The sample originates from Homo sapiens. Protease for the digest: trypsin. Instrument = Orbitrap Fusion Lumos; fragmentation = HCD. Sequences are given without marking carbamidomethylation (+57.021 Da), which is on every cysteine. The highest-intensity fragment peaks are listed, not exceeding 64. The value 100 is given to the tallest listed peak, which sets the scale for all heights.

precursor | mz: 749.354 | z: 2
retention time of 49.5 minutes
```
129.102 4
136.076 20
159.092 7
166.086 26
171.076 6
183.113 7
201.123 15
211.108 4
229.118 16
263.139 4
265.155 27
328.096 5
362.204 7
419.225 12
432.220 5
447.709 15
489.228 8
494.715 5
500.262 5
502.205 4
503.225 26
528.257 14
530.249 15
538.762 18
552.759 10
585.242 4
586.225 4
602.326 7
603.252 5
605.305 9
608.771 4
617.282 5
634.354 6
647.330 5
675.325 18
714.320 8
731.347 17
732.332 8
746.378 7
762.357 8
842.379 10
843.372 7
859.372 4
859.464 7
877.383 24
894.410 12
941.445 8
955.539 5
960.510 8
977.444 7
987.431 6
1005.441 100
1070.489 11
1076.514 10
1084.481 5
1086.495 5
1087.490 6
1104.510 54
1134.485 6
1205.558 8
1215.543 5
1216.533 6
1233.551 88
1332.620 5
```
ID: YGGLHFSDQVEVF, 0.99
Molecular formula: C70H96N16O21; Monoisotopic mass: 1496.6936 Da; Share of listed intensity explained: 66%; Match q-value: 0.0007; Organism: Homo sapiens; Measured neutral mass: 1496.693 Da; Residues the ladder does not order: Y1-H5
Assigned peaks: 1005.441 is b9; 1233.551 is b11; 1104.510 is b10; 265.155 is y2; 166.086 is y1; 503.225 is b9++; 877.383 is b8; 136.076 is Y immonium; 675.325 is b6; 229.118 is int VE; 201.123 is int VE-CO; 528.257 is b5; 552.759 is b10++; 1076.514 is a10; 762.357 is b7; 1205.558 is a11; 977.444 is a9; 1216.533 is b11-NH3; 1087.490 is b10-NH3; 987.431 is b9-H2O; 1215.543 is b11-H2O; 647.330 is a6; 1332.620 is b12; 617.282 is b11++; 1086.495 is b10-H2O; 500.262 is a5; 494.715 is b9-NH3++; 211.108 is int VE-H2O; 608.771 is b11-NH3++; 859.372 is b8-H2O